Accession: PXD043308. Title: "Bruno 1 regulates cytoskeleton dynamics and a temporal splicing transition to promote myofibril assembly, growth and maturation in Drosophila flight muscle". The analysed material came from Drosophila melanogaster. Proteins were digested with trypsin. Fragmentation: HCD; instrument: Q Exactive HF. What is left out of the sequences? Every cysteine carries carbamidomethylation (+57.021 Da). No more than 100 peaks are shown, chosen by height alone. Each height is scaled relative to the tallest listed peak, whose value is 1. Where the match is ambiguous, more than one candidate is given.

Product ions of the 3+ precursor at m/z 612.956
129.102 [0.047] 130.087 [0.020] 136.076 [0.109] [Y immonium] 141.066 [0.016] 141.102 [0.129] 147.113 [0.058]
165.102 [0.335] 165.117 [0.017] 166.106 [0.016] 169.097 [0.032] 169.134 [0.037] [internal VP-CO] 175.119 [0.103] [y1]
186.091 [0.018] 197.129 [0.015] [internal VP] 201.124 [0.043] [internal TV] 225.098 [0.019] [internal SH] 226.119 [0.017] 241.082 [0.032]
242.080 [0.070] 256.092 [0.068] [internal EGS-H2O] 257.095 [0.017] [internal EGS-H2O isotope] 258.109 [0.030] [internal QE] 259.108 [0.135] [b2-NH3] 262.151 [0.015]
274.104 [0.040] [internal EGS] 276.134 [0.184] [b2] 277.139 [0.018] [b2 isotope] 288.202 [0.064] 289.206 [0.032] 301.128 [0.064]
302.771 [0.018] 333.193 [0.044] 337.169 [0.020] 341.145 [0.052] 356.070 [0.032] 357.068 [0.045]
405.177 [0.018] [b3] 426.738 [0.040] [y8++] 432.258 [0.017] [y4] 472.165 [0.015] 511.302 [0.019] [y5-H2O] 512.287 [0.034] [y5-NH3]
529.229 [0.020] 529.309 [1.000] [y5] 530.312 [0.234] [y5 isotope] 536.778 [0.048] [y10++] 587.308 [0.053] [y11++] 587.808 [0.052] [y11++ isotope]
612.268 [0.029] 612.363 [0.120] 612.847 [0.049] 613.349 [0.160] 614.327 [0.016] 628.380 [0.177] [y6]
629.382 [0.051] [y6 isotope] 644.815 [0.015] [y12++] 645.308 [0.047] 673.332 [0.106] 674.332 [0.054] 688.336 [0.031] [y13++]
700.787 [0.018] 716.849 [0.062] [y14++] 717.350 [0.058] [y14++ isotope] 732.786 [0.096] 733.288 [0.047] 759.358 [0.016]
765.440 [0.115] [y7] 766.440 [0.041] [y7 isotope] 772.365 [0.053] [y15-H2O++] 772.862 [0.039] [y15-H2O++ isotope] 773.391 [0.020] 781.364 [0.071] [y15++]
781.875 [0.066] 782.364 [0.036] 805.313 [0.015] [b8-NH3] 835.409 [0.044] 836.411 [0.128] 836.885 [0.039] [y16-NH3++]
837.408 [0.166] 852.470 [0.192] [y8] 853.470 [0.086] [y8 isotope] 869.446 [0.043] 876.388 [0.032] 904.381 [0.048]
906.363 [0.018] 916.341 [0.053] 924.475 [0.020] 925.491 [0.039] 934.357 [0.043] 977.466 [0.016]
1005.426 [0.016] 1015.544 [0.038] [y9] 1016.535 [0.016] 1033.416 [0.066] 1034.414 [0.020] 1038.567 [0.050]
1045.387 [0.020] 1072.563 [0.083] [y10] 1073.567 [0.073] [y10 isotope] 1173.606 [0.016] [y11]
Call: FQEGSDTGYSHVPGTVR
Probability correct: 0.99
Alternative assignments: none
Mods: none | Monoisotopic mass: 1835.8438 Da | Intensity explained: 55% | Backbone bonds with an ion: 13 of 16 | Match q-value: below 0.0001